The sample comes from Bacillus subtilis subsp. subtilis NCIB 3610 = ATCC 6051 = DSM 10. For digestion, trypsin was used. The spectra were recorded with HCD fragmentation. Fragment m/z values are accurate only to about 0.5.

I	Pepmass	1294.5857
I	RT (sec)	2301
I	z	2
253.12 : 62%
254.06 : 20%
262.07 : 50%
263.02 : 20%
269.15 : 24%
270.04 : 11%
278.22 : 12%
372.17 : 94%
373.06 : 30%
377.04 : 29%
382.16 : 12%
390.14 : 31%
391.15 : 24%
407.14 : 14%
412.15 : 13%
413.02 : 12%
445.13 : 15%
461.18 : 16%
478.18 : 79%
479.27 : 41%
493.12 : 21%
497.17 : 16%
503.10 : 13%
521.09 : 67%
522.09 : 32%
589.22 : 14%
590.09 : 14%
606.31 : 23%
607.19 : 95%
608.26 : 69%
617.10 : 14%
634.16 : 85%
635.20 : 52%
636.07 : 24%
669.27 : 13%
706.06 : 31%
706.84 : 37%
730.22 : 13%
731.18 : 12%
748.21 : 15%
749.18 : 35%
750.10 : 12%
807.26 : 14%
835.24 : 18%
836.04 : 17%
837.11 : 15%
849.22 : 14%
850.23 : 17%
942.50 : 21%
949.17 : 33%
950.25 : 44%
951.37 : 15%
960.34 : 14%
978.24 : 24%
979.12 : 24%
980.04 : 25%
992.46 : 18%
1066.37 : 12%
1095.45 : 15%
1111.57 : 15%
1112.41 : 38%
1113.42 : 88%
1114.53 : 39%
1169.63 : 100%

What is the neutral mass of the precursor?
In daltons, 2587.157, from (m/z − 1.00728) × 2.

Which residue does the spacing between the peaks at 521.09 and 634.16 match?
A residue mass of 113.08, that of leucine or isoleucine (L/I), matches the observed gap of 113.07.

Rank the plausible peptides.
* HDHMINTESANIIYNEVETDDK - 0.99

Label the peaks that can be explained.
- y2, 262.07
- y3, 377.04
- y4, 478.18
- y5, 607.19
- y7, 835.24
- y9, 1112.41
- b2, 253.12
- b3, 390.14
- b4, 521.09
- b5, 634.16
- b6, 748.21
- b7, 849.22
- b8, 978.24
- b4-H2O, 503.10
- b6-H2O, 730.22
- b8-H2O, 960.34
- a4, 493.12

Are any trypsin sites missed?
None were missed.

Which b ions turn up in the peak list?
b2, b3, b4, b5, b6, b7 and b8.